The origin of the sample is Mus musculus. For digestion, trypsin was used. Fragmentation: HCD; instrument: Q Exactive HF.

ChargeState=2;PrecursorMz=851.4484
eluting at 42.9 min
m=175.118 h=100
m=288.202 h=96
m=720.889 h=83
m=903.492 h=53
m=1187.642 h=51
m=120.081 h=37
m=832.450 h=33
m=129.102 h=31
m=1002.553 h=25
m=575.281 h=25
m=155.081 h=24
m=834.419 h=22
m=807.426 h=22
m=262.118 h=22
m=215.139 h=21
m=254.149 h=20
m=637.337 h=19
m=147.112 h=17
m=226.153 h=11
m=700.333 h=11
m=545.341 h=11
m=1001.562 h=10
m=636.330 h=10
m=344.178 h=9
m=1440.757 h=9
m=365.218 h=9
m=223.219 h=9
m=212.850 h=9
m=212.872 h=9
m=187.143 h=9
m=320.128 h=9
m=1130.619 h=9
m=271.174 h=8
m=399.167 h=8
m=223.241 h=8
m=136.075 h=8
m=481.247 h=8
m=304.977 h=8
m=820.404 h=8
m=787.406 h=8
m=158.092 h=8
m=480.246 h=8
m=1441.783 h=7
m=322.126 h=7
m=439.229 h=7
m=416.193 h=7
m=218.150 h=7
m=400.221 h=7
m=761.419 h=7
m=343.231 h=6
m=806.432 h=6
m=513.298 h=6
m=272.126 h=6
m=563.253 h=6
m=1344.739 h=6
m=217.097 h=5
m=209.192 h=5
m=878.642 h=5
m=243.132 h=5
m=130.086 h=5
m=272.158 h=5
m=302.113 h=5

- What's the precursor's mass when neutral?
  1700.882 Da, where the mass equals 2 times (m/z − 1.00728).

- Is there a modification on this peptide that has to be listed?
  Nope.

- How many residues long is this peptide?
  16 residues long.

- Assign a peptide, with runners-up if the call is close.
  FNPGVGQVAATDEIKR
Probability correct: 0.99

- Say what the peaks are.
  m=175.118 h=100 y1
m=288.202 h=96 unknown
m=720.889 h=83 y14++
m=903.492 h=53 y8
m=1187.642 h=51 y11
m=120.081 h=37 imm F
m=832.450 h=33 y7
m=129.102 h=31 unknown
m=1002.553 h=25 y9
m=575.281 h=25 unknown
m=155.081 h=24 internal-PG
m=834.419 h=22 unknown
m=807.426 h=22 unknown
m=262.118 h=22 b2
m=215.139 h=21 internal-EI-CO
m=254.149 h=20 internal-PGV
m=637.337 h=19 unknown
m=147.112 h=17 unknown
m=226.153 h=11 unknown
m=700.333 h=11 b7
m=545.341 h=11 y4
m=1001.562 h=10 unknown
m=636.330 h=10 unknown
m=344.178 h=9 unknown
m=1440.757 h=9 y14
m=365.218 h=9 unknown
m=223.219 h=9 unknown
m=212.850 h=9 unknown
m=212.872 h=9 unknown
m=187.143 h=9 unknown
m=320.128 h=9 unknown
m=1130.619 h=9 y10
m=271.174 h=8 unknown
m=399.167 h=8 b4-NH3
m=223.241 h=8 unknown
m=136.075 h=8 unknown
m=481.247 h=8 unknown
m=304.977 h=8 unknown
m=820.404 h=8 unknown
m=787.406 h=8 unknown
m=158.092 h=8 y1-NH3
m=480.246 h=8 unknown
m=1441.783 h=7 unknown
m=322.126 h=7 unknown
m=439.229 h=7 internal-PGVGQ
m=416.193 h=7 b4
m=218.150 h=7 unknown
m=400.221 h=7 unknown
m=761.419 h=7 y6
m=343.231 h=6 unknown
m=806.432 h=6 unknown
m=513.298 h=6 unknown
m=272.126 h=6 unknown
m=563.253 h=6 unknown
m=1344.739 h=6 unknown
m=217.097 h=5 unknown
m=209.192 h=5 unknown
m=878.642 h=5 unknown
m=243.132 h=5 internal-EI
m=130.086 h=5 unknown
m=272.158 h=5 unknown
m=302.113 h=5 unknown

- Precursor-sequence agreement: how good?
  Referenced to the computed m/z of 851.4496, the error is -1.4 ppm.

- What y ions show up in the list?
  y1, y4, y6, y7, y8, y9, y10, y11 and y14.